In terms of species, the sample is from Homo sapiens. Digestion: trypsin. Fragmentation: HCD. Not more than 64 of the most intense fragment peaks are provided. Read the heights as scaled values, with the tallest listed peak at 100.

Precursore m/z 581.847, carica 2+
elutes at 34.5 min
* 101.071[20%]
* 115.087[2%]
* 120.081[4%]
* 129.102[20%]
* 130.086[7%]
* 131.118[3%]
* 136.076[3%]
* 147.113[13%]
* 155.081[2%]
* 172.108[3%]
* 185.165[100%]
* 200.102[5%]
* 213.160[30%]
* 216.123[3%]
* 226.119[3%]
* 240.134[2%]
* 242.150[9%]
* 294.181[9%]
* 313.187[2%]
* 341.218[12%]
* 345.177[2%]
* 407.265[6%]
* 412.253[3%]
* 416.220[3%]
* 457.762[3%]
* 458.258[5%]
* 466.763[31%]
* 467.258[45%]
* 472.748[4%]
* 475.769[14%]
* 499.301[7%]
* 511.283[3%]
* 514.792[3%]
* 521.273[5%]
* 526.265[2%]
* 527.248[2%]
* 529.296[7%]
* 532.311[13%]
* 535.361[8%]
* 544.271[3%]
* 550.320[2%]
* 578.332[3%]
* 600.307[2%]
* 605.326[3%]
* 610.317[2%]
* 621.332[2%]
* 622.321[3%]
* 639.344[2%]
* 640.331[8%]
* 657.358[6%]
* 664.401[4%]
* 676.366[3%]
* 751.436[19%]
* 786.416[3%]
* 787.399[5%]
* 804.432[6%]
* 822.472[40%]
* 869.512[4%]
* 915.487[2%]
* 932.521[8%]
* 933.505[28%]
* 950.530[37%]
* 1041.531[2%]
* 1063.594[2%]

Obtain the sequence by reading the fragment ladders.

The neutral mass of the precursor (m/z 581.847, 2+) is 1161.679 Da.

Beginning at water plus a proton (19.018), read the y ions from the C-terminus:
y1 147.113: +128.095 = K
y2 294.181: +147.068 = F
y3 407.265: +113.084 = L/I
y4 535.361: +128.096 = K
y5 664.401: +129.040 = E
y6 751.436: +87.035 = S
y7 822.472: +71.036 = A
y8 950.530: +128.058 = Q
The last y ion falls 212.16 short of MH+, which corresponds to tentatively L/I + V, order unknown

b ions: N-terminus first, starting mass one proton (1.007):
b2 213.160: +212.153 = tentatively L/I + V, order unknown
b3 341.218: +128.058 = Q
b4 412.253: +71.035 = A
b? 869.512: +457.259 = a gap of unknown composition
Beyond the last b ion, up to the whole peptide (MH+, less water): 275.16 = tentatively F + K, order unknown

That gives <gap 212.153>QASEKLFK; these steps do not settle the rest. Mass does not tell L from I, so L stands for either.

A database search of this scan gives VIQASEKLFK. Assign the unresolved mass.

VI weighs 212.152, for the gap of 212.153.
Calculated mass 1161.676 Da; observed 1161.679 Da.

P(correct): 99%
Assigned peaks: [(147.113, "y1+"), (294.181, "y2+"), (407.265, "y3+"), (535.361, "y4+"), (664.401, "y5+"), (751.436, "y6+"), (822.472, "y7+"), (950.530, "y8+"), (475.769, "y8++"), (532.311, "y9++"), (213.160, "b2+"), (341.218, "b3+"), (412.253, "b4+"), (869.512, "b8+"), (129.102, "y1-H2O+"), (130.086, "y1-NH3+"), (932.521, "y8-H2O+"), (933.505, "y8-NH3+"), (466.763, "y8-H2O++"), (467.258, "y8-NH3++"), (610.317, "b6-H2O+"), (185.165, "a2+"), (172.108, "internal-QA-CO"), (200.102, "internal-QA"), (242.150, "internal-IQ"), (313.187, "internal-IQA"), (345.177, "internal-SEK"), (458.258, "internal-SEKL"), (101.071, "imm. Q"), (120.081, "imm. F")]